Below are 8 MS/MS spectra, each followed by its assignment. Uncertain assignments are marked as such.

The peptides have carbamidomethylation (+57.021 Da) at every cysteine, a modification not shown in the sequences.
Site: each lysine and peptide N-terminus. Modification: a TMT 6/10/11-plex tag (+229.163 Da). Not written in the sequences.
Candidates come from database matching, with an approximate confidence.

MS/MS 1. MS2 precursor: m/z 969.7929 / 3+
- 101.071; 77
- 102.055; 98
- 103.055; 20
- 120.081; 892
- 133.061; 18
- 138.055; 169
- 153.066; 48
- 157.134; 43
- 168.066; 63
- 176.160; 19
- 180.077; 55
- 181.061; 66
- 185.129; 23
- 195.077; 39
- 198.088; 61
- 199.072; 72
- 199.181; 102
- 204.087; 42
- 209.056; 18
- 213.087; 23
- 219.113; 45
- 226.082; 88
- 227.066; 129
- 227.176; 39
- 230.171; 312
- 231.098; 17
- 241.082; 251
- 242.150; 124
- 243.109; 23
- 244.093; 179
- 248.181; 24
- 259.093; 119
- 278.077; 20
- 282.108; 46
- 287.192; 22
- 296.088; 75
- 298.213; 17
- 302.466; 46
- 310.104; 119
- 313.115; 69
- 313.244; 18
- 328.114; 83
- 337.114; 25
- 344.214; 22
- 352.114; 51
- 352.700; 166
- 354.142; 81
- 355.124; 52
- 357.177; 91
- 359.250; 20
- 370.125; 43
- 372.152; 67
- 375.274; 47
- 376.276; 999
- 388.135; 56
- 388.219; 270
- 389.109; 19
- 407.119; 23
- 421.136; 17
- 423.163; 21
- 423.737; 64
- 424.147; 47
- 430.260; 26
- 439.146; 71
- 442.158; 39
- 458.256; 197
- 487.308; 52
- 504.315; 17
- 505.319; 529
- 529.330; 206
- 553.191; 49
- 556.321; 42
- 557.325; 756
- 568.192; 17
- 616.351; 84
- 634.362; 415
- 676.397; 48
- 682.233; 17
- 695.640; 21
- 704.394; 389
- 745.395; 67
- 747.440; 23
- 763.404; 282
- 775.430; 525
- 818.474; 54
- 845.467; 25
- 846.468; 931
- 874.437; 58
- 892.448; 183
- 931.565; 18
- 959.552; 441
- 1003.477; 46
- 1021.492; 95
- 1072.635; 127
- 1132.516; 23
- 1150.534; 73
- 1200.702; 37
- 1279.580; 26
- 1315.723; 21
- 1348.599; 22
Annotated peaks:
mz,ion
376.276,y1
505.319,y2
634.362,y3
763.404,y4
892.448,y5
1021.492,y6
1150.534,y7
1279.580,y8
359.250,y1-NH3
487.308,y2-H2O
616.351,y3-H2O
745.395,y4-H2O
874.437,y5-H2O
1003.477,y6-H2O
1132.516,y7-H2O
370.125,int. EEE-H2O
388.135,int. EEE
102.055,imm. E
230.171,intact tag
Peptide: VEAREERREEDEEEEEEEK
Conf.: probable
Alternatives: none in contention
PTMs: only the fixed ones
Mass error: -7.4 ppm

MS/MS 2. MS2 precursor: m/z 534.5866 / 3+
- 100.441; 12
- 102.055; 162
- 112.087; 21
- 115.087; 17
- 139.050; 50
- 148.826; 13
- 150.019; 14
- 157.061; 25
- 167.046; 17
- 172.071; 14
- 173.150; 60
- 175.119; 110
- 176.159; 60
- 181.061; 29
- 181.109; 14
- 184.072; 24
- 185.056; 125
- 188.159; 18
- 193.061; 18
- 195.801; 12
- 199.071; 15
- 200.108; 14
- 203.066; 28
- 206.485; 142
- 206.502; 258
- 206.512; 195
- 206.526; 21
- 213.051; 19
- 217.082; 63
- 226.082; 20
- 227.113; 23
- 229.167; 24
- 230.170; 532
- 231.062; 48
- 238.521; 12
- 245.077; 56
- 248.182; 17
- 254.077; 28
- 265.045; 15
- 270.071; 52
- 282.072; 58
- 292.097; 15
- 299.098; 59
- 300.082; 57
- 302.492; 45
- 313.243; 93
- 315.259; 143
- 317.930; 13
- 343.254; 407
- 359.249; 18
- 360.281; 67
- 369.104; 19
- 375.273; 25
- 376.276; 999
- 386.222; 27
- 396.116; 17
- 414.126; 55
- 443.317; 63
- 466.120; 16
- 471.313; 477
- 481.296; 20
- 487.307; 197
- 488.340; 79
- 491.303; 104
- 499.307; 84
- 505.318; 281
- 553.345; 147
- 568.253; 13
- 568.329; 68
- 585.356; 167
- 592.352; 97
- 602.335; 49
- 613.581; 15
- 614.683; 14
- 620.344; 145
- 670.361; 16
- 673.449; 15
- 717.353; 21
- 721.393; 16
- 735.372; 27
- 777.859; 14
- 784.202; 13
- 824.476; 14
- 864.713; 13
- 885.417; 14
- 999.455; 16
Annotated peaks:
mz,ion
376.276,y1
505.318,y2
620.344,y3
735.372,y4
343.254,b1
471.313,b2
585.356,b3
359.249,y1-NH3
487.307,y2-H2O
602.335,y3-H2O
717.353,y4-H2O
568.329,b3-NH3
999.455,b7-H3PO4
315.259,a1
443.317,a2
203.066,int. DD-CO
217.082,int. DE-CO
231.062,int. DD
245.077,int. DE
102.055,imm. E
230.170,intact tag
Peptide: LQNS(+79.97)DDDEK
Conf.: secure
Alternatives: none in contention
PTMs: phosphorylation on S4
Mass error: -0.5 ppm

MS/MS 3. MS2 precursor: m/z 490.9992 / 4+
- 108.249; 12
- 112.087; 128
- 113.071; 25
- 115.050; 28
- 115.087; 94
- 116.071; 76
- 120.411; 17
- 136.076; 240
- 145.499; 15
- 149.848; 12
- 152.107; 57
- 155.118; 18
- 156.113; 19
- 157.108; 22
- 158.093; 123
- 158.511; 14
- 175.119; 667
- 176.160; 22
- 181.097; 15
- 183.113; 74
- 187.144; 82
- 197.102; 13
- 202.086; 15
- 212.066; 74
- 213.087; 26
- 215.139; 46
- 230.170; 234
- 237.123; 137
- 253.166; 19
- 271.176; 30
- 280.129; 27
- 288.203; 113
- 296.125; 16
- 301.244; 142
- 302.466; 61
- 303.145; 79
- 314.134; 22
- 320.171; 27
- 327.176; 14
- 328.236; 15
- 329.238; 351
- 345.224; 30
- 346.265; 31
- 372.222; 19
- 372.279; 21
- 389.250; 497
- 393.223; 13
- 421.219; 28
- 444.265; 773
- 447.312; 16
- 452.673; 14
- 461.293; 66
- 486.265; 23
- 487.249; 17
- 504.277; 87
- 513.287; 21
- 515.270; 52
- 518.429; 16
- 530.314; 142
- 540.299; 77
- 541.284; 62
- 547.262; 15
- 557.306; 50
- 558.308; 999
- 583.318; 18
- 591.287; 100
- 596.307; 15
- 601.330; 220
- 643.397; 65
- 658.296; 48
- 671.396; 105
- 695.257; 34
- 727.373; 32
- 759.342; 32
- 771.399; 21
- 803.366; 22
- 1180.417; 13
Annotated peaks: nothing assigned
Peptide: not identified

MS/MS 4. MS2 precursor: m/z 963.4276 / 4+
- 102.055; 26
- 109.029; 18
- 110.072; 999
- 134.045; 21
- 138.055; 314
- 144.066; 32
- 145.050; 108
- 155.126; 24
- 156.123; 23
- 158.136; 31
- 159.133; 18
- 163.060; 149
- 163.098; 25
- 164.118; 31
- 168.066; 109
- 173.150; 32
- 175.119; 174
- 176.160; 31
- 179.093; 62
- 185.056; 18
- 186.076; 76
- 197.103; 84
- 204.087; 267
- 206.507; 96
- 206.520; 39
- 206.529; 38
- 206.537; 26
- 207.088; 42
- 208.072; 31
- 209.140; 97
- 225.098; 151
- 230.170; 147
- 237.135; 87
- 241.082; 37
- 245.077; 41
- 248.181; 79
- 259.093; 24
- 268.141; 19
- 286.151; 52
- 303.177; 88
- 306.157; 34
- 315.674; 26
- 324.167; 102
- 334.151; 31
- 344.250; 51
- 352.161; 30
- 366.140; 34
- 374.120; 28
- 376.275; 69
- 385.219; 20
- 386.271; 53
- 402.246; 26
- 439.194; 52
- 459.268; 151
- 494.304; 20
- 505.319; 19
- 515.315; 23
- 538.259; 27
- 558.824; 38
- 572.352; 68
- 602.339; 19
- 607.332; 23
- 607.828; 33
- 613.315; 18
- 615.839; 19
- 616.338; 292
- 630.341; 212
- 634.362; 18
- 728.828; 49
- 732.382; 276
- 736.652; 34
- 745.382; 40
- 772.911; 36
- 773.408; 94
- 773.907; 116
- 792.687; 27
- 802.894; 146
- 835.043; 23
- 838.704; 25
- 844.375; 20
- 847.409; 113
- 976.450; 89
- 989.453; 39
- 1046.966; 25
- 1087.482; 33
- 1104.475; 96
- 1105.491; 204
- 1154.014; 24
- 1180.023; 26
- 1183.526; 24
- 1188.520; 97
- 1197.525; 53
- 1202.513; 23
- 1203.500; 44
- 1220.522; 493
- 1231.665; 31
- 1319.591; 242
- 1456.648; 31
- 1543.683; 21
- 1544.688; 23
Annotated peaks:
mz,ion
175.119,y1
303.177,y2
402.246,y3
459.268,y4
572.352,y5
732.382,y6
847.409,y7
976.450,y8
1105.491,y9
1220.522,y10
1319.591,y11
1456.648,y12
728.828,y12^2
1543.683,y13
386.271,b1
515.315,b2
630.341,b3
315.674,b3^2
494.304,b4^2
558.824,b5^2
1231.665,b6
616.338,b6^2
745.382,b8^2
802.894,b9^2
989.453,b12^2
1046.966,b13^2
1104.475,b14^2
736.652,b14^3
1154.014,b15^2
1197.525,b16^2
844.375,b17^3
286.151,y2-NH3
385.219,y3-NH3
1087.482,y9-H2O
1202.513,y10-H2O
1203.500,y10-NH3
613.315,b3-NH3
607.332,b6-H2O^2
607.828,b6-NH3^2
1188.520,b16-H2O^2
197.103,int. SH-CO
207.088,int. SH-H2O
209.140,int. HV-CO
225.098,int. SH
237.135,int. HV
241.082,int. EE-H2O
245.077,int. ED
259.093,int. EE
306.157,int. VSH-H2O
324.167,int. VSH
352.161,int. HVD
374.120,int. EDE
439.194,int. DVSH
602.339,int. EDK
102.055,imm. E
110.072,imm. H
230.170,intact tag
1544.688,y13 iso1
Peptide: REDKEDEEDEEDDDVSHVDEEDCLGVQR selected as M+1
Conf.: secure
Alternatives: none in contention
PTMs: only the fixed ones

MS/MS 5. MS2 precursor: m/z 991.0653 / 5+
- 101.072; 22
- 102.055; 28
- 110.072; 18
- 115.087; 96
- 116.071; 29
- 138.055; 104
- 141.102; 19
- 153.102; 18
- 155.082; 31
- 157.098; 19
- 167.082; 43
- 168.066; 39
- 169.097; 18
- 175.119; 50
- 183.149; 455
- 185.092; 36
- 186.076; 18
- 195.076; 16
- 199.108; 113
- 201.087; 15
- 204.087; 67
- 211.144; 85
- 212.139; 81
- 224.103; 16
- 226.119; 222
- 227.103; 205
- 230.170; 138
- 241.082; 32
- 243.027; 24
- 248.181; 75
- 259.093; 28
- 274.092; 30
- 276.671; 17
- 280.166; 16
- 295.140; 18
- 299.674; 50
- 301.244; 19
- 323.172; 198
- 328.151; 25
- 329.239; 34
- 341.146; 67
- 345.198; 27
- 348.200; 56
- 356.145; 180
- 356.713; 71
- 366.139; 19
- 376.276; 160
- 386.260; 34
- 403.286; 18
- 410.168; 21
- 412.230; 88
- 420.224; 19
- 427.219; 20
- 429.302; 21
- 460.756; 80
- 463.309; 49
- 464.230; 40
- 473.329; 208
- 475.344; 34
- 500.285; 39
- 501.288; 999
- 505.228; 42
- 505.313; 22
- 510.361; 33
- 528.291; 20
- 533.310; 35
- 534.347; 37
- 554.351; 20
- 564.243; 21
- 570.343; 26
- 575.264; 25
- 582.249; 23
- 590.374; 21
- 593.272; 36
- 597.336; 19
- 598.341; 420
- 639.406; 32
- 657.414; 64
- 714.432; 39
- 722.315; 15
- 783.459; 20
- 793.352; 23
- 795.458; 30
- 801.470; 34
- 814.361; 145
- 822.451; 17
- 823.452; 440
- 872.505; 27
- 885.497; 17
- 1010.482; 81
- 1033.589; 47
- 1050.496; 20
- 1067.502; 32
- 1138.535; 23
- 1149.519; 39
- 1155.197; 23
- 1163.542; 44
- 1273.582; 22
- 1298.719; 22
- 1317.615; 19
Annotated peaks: nothing assigned
Peptide: no reliable match

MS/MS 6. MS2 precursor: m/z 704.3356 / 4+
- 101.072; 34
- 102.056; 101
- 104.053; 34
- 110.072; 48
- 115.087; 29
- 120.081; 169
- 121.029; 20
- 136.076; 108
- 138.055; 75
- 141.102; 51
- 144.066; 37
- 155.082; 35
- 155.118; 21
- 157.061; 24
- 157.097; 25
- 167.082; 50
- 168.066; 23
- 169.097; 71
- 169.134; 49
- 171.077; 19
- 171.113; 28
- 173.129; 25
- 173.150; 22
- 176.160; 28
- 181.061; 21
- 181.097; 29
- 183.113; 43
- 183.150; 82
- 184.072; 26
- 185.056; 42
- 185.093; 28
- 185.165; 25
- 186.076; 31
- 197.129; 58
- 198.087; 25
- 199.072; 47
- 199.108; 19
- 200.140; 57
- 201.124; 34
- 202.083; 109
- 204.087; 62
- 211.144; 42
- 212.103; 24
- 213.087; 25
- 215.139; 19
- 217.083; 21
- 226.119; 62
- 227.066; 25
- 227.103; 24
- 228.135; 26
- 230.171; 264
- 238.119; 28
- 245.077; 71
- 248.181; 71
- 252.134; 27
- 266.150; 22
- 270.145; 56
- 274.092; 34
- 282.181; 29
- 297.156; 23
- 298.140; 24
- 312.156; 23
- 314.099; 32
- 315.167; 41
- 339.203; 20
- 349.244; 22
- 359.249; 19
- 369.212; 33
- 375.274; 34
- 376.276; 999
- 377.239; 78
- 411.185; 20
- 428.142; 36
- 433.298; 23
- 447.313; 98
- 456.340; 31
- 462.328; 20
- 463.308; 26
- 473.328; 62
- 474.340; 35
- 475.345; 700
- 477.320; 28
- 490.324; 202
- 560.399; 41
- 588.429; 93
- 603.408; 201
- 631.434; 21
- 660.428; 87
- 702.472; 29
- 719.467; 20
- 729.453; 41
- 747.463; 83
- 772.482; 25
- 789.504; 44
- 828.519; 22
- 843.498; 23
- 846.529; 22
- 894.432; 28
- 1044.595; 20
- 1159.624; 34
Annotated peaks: nothing assigned
Peptide: no reliable match

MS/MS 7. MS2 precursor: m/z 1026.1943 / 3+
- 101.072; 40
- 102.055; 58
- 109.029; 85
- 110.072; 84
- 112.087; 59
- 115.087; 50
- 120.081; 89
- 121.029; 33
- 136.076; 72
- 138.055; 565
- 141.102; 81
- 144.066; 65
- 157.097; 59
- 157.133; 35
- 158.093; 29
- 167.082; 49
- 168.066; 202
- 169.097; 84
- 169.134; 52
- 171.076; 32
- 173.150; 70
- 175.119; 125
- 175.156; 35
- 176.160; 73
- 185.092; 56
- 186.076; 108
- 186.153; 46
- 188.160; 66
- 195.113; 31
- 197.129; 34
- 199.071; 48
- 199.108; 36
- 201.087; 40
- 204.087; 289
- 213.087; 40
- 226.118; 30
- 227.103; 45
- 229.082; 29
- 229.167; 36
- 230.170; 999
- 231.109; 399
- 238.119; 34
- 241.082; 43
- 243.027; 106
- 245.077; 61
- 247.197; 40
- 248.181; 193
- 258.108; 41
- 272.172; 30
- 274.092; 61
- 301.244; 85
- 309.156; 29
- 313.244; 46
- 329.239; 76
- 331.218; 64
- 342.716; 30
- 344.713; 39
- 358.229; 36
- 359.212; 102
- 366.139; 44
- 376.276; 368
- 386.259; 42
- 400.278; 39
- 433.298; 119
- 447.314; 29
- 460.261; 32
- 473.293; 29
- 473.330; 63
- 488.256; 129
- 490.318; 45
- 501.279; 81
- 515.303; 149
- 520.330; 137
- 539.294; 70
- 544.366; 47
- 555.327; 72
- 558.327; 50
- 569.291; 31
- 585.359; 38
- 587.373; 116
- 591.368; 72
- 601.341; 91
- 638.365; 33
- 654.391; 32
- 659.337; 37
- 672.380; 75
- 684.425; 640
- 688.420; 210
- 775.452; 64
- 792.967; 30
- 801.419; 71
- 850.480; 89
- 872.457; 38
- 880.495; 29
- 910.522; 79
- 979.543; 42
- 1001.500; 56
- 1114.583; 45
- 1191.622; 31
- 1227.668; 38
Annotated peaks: nothing assigned
Peptide: unidentified

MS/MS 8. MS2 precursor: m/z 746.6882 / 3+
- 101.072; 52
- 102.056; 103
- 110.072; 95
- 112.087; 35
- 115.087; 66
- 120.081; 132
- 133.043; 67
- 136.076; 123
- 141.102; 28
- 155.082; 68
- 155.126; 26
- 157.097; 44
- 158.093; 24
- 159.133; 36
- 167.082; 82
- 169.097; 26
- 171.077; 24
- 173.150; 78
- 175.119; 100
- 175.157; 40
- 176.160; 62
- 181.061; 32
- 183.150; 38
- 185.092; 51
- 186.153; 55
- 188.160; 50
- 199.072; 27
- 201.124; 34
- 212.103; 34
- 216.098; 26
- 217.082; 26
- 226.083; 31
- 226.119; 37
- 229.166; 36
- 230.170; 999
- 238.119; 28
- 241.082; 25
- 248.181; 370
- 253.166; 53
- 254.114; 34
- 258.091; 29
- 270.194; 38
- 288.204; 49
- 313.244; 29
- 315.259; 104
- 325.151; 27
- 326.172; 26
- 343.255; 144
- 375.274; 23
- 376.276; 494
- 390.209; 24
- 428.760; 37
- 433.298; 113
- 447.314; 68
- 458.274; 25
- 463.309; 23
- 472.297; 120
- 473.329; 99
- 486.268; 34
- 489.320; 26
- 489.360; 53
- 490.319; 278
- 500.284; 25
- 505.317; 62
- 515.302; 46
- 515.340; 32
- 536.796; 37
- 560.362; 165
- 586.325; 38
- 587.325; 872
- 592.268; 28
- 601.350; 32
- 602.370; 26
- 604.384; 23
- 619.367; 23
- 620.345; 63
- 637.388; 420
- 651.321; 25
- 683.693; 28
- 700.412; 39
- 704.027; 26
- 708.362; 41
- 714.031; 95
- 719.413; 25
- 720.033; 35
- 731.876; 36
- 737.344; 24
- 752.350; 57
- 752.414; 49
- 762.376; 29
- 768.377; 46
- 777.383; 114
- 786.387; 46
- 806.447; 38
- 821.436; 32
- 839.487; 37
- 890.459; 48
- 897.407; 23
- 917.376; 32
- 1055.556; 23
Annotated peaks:
mz,ion
376.276,y1
433.298,y2
490.319,y3
637.388,y4
752.414,y5
343.255,b1
472.297,b2
587.325,b3
700.412,b4
428.760,b5^2
536.796,b7^2
821.436,y6-H2O
777.383,y12-H3PO4^2
839.487,b5-NH3
1055.556,b7-NH3
651.321,b9-H3PO4^2
752.350,b11-H3PO4^2
315.259,a1
714.031,p-H3PO4^3
199.072,int. SE-H2O
217.082,int. SE
270.194,int. LR
486.268,int. LRSE
102.056,imm. E
112.087,imm. R-NH3
120.081,imm. F
133.043,imm. C(cam)
230.170,intact tag
Peptide: IEDLRSECS(+79.97)SDFGGK
Conf.: favoured
Alternatives: IEDLRSECSS(+79.97)DFGGK - outside chance
The peaks do not settle the modification site.

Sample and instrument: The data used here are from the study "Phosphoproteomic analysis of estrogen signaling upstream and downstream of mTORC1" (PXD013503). This sample is of Homo sapiens origin. The data come from Q Exactive.